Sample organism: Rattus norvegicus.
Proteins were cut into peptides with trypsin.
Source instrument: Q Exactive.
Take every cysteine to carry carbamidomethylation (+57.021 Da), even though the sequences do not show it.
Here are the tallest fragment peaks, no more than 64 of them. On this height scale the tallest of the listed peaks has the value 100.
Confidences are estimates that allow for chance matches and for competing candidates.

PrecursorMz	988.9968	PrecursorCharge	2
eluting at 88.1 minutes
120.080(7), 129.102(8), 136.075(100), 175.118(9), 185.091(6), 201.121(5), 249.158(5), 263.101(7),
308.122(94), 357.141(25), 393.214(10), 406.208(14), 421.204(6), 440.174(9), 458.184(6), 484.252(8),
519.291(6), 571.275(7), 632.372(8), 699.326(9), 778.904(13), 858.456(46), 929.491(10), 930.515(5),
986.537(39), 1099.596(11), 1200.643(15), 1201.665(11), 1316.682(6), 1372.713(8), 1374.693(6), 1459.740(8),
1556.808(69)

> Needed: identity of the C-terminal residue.
Arginine [R].

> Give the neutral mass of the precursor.
The calculation (m/z − 1.00728) × 2 returns 1975.979 Da.

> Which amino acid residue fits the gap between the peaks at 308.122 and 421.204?
The gap comes to 113.082. The residue that fits is leucine or isoleucine (L/I), residue mass 113.084.

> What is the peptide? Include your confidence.
SGYIPSGDTLGAPELLSSGR - 99%

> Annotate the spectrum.
136.075  Y immonium
308.122  b3
1556.808  y16
858.456  y8
986.537  y10
357.141  int. PSGD
1200.643  y12
406.208  y4
778.904  y16++
1099.596  y11
929.491  y9
393.214  a4
175.118  y1
1372.713  y14
1459.740  y15
632.372  y6
571.275  int. PSGDTL
519.291  y5
421.204  b4
185.091  int. PS
458.184  int. PSGDT
201.121  int. LS

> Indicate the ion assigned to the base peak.
The annotation at m/z 136.075 is Y immonium, which stands for the immonium ion of tyrosine.

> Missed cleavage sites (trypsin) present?
No missed cleavages.

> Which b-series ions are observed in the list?
b3 and b4.